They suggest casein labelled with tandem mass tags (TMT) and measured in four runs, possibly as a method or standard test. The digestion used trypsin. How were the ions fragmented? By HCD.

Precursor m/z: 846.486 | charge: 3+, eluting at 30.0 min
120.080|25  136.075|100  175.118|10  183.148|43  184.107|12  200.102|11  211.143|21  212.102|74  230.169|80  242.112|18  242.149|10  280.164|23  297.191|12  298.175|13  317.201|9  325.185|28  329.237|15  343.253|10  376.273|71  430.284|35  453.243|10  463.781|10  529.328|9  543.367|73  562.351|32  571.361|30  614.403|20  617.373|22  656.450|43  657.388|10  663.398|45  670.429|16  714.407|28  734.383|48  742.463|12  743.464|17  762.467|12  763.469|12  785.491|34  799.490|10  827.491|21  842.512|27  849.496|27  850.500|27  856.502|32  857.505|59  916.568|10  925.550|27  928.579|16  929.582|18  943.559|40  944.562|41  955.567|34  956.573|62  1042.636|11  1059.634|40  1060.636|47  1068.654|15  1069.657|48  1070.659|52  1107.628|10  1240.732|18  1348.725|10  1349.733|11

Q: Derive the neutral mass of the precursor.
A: 2536.436 Da, where the mass equals 3 times (m/z − 1.00728).

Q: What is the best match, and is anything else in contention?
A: (+229.16)-SIILEGTYTGTLPISVTWK(+229.16), probability 99%

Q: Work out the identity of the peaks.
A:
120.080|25[?]  136.075|100[imm(Y)]  175.118|10[?]  183.148|43[?]  184.107|12[?]  200.102|11[?]  211.143|21[?]  212.102|74[?]  230.169|80[whole tag]  242.112|18[?]  242.149|10[?]  280.164|23[int PIS-H2O]  297.191|12[?]  298.175|13[int PIS]  317.201|9[b1]  325.185|28[?]  329.237|15[?]  343.253|10[?]  376.273|71[y1]  430.284|35[b2]  453.243|10[?]  463.781|10[?]  529.328|9[?]  543.367|73[b3]  562.351|32[y2]  571.361|30[?]  614.403|20[?]  617.373|22[?]  656.450|43[b4]  657.388|10[y10-NH3++]  663.398|45[y3]  670.429|16[?]  714.407|28[?]  734.383|48[?]  742.463|12[?]  743.464|17[?]  762.467|12[y4]  763.469|12[?]  785.491|34[b5]  799.490|10[?]  827.491|21[?]  842.512|27[b6]  849.496|27[y5]  850.500|27[y5 iso1]  856.502|32[?]  857.505|59[?]  916.568|10[?]  925.550|27[b7-H2O]  928.579|16[?]  929.582|18[?]  943.559|40[b7]  944.562|41[y6-H2O]  955.567|34[?]  956.573|62[?]  1042.636|11[?]  1059.634|40[y7]  1060.636|47[y7 iso1]  1068.654|15[?]  1069.657|48[?]  1070.659|52[?]  1107.628|10[?]  1240.732|18[?]  1348.725|10[?]  1349.733|11[?]

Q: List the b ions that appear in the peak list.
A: b1, b2, b3, b4, b5, b6 and b7.

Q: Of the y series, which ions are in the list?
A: y1, y2, y3, y4, y5 and y7.

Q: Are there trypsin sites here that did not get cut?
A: No site was missed.

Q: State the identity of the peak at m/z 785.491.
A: m/z 785.491 represents b5, namely the first 5 residues (SIILE), charge 1+.